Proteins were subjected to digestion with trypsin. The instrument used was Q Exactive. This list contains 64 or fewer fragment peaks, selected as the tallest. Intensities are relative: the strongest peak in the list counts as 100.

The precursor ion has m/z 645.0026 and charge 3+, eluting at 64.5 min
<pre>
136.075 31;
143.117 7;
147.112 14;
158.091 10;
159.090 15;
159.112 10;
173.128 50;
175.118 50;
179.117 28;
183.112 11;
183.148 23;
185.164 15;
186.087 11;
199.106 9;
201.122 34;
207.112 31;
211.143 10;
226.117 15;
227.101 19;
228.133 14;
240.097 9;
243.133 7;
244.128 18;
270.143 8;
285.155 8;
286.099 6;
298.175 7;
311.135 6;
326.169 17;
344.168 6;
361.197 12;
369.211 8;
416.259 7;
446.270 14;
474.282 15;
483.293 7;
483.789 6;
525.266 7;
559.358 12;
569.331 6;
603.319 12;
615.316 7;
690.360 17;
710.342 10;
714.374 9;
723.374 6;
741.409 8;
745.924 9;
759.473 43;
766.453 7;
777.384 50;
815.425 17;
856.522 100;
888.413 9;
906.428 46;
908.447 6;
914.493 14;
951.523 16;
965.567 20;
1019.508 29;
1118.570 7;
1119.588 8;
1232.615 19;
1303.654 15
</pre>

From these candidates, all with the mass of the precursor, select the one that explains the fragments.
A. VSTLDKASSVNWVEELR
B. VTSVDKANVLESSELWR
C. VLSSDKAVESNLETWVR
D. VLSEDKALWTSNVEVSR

It is B, VTSVDKANVLESSELWR. Looking at matched b and y ions, we get 1 for A, 14 for B, 4 for C and 1 for D.

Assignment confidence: very high
Fragment annotation:
* 175.118 = y1
* 361.197 = y2
* 474.282 = y3
* 603.319 = y4
* 690.360 = y5
* 777.384 = y6
* 906.428 = y7
* 1019.508 = y8
* 1118.570 = y9
* 1232.615 = y10
* 1303.654 = y11
* 201.122 = b2
* 815.425 = b8
* 914.493 = b9
* 158.091 = y1-NH3
* 344.168 = y2-NH3
* 888.413 = y7-H2O
* 908.447 = y16-H2O++
* 183.112 = b2-H2O
* 270.143 = b3-H2O
* 369.211 = b4-H2O
* 173.128 = a2
* 186.087 = internal AN
* 243.133 = internal LE
* 244.128 = internal DK
* 285.155 = internal ANV
* 159.090 = imm. W